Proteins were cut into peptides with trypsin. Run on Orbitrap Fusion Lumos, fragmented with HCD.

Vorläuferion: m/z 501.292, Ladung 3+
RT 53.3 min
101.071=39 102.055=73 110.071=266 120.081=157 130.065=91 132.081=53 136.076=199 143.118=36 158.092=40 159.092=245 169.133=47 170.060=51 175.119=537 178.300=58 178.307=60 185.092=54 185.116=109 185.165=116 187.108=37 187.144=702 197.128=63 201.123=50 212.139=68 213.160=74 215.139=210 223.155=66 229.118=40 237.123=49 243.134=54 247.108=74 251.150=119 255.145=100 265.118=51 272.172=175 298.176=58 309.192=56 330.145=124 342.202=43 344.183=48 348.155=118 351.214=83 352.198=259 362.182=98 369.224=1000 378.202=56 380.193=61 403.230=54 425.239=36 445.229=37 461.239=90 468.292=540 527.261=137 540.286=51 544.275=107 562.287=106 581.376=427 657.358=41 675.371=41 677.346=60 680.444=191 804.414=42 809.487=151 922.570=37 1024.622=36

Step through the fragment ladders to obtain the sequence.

A precursor at m/z 501.292 with charge 3+ means a neutral mass of 1500.854 Da.

y-ion ladder, read starting at the C-terminus, from H2O plus a proton (19.018):
y1 175.119: +156.101 = R
y2 272.172: +97.053 = P
y3 369.224: +97.052 = P
y4 468.292: +99.068 = V
y5 581.376: +113.084 = L/I
y6 680.444: +99.068 = V
y7 809.487: +129.043 = E
y8 922.570: +113.083 = L/I
Gap between the last y ion and the whole peptide (MH+): 579.29 = a gap that this step does not resolve

Reading the b ions from the N-terminus, with a proton (1.007) as the start:
b2 215.139: +214.132 = a gap that may be L/I + T (this step gives no order)
b3 378.202: +163.063 = Y

b 378.202 plus y 922.570 differs from the neutral mass plus two protons by 202.10 = a gap that may be A + M, or C + V, or T + T (this step gives no order)

The steps fix [214.132]Y[202.10]LEVLVPPR, where a mass stands for residues that they leave open. Leu and Ile weigh the same, so both are written L.

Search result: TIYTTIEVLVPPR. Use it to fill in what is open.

214.132 Da is TI, whose residues add up to 214.132.
202.10 Da is TT, whose residues add up to 202.095.
The whole peptide comes to 1500.855 Da, against 1500.854 measured.

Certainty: confident, 99%
Fragment assignments:
- immonium E, 102.06
- immonium Y, 136.08
- y1-NH3, 158.09
- y1, 175.12
- y3++, 185.12
- int. VL-CO, 185.17
- a2, 187.14
- b2-H2O, 197.13
- int. EV-CO, 201.12
- int. VL, 213.16
- b2, 215.14
- int. EV, 229.12
- int. YT-CO, 237.12
- int. IE, 243.13
- int. YT-H2O, 247.11
- y2-NH3, 255.15
- int. YT, 265.12
- y2, 272.17
- int. IEV, 342.20
- int. TIE, 344.18
- y3-H2O, 351.21
- y3-NH3, 352.20
- y3, 369.22
- b3, 378.20
- int. TTIE, 445.23
- b4-H2O, 461.24
- y4, 468.29
- b5-H2O, 562.29
- y5, 581.38
- b6-H2O, 675.37
- y6, 680.44
- b7-H2O, 804.41
- y7, 809.49
- y8, 922.57